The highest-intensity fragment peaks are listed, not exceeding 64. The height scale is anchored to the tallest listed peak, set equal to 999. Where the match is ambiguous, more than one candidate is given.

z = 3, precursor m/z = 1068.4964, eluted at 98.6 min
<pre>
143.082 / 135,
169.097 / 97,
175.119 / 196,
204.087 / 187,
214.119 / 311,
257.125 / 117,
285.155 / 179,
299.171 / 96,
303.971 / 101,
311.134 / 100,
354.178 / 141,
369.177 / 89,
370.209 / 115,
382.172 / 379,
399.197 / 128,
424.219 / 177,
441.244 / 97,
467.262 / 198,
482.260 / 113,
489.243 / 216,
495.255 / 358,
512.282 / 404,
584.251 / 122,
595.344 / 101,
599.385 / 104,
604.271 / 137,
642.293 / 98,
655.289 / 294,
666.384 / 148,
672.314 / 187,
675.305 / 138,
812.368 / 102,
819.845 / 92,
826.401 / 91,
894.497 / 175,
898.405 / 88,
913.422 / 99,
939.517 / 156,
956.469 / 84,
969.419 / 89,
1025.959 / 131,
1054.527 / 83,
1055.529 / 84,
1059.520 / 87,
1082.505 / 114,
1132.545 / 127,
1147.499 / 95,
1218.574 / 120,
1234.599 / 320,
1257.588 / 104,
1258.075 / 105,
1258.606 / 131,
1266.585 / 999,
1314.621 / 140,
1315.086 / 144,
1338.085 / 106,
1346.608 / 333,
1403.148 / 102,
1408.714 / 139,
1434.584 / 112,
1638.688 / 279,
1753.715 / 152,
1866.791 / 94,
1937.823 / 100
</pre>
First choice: AAAANLC[Carbamidomethyl]PGDVILAIDGFGTESM[Oxidation]THADAQDR (0.99)
Intensity explained: 65%; Cleavages seen: 19 of 30; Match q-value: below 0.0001; Species: Bos taurus; Order not shown by the fragments: P8-V11, G17-F18, G19-M23, A28-D30
What each peak is: y(24)²⁺ = 1266.59, b(6) = 512.28, b(5)-NH3 = 382.17, b(6)-NH3 = 495.26, y(25)²⁺ = 1346.61, b(3) = 214.12, b(7)-NH3 = 655.29, y(15) = 1638.69, y(4) = 489.24, y(1) = 175.12, b(7) = 672.31, b(4) = 285.16, y(16) = 1753.72, y(6) = 675.31, y(5) = 604.27, b(2) = 143.08, y(19)²⁺ = 1025.96, b(5) = 399.20, internal AAN = 257.13, internal AANL = 370.21, y(20)²⁺ = 1082.51, internal PGDVI = 482.26, y(13) = 1434.58, y(25)-NH3²⁺ = 1338.09, y(24)-NH3²⁺ = 1258.08, y(24)-H2O²⁺ = 1257.59, y(26)²⁺ = 1403.15, y(7) = 812.37, internal PGDVIL = 595.34, y(18) = 1937.82, y(8) = 913.42, internal ANL = 299.17, y(17) = 1866.79, y(15)²⁺ = 819.85, internal PGDV = 369.18, y(18)²⁺ = 969.42

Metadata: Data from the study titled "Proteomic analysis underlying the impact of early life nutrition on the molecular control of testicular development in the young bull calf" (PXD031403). This one is from Bos taurus. Experimental condition: material: testes parenchyma. Digested with trypsin. MS/MS on Q Exactive, fragmentation by HCD.